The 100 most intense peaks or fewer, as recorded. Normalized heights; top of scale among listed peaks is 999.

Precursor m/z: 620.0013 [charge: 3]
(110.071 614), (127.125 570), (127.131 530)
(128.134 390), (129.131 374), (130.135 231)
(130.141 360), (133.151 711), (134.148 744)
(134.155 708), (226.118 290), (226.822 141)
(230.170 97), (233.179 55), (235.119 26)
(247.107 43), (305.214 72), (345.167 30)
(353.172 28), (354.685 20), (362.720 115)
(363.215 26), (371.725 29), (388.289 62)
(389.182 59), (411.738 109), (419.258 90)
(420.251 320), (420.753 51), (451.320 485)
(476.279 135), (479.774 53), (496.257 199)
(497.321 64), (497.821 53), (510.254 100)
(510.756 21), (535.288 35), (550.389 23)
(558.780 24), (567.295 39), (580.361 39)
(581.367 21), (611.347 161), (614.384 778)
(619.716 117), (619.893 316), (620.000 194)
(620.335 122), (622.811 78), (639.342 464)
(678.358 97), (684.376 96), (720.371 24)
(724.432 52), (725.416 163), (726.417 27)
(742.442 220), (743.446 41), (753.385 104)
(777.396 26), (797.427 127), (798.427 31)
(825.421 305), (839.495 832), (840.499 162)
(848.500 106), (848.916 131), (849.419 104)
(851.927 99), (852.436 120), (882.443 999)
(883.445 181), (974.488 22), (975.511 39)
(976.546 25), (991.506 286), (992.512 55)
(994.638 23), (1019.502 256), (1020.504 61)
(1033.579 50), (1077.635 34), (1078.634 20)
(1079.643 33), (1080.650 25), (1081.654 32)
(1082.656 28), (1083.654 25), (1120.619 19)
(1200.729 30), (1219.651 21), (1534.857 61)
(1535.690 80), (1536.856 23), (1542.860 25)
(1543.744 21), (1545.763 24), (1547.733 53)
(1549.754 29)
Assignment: (tmtpro)-NGYWGHPQYK(tmtpro) (confident, 99%)
PTMs: a TMTpro tag on the N-terminus and a TMTpro tag on K10 | Calculated monoisotopic mass: 1856.9819 Da | Mass error: +0.1 ppm | Explained intensity: 81% | Order not shown by the fragments: none
Assignments: 110.07 is immonium H, 127.13 is reporter, 127.13 is reporter, 128.13 is reporter, 129.13 is reporter, 130.14 is reporter, 130.14 is reporter, 133.15 is reporter, 134.15 is reporter, 134.16 is reporter, 226.12 is internal PQ, 235.12 is internal HP, 305.21 is tag ion, 363.22 is y3-NH3++, 371.73 is y3++, 389.18 is internal PQY, 411.74 is y4-NH3++, 419.26 is b1+, 420.25 is y4++, 420.75 is y4++ iso1, 451.32 is y1+, 476.28 is b2+, 510.25 is b6++, 510.76 is b6++ iso1, 558.78 is b7++, 611.35 is a3+, 614.38 is y2+, 620.00 is precursor+++, 620.34 is precursor+++ iso1, 622.81 is b8++, 639.34 is b3+, 720.37 is y9++, 724.43 is y3-H2O+, 725.42 is y3-NH3+, 726.42 is y3-NH3+ iso1, 742.44 is y3+, 743.45 is y3+ iso1, 797.43 is a4+, 798.43 is a4+ iso1, 825.42 is b4+, 839.50 is y4+, 840.50 is y4+ iso1, 882.44 is b5+, 883.45 is b5+ iso1, 976.55 is y5+, 991.51 is a6+, 992.51 is a6+ iso1, 1019.50 is b6+, 1020.50 is b6+ iso1, 1033.58 is y6+, 1219.65 is y7+

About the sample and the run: Proteins were subjected to digestion with trypsin. Instrument used: Orbitrap Fusion Lumos.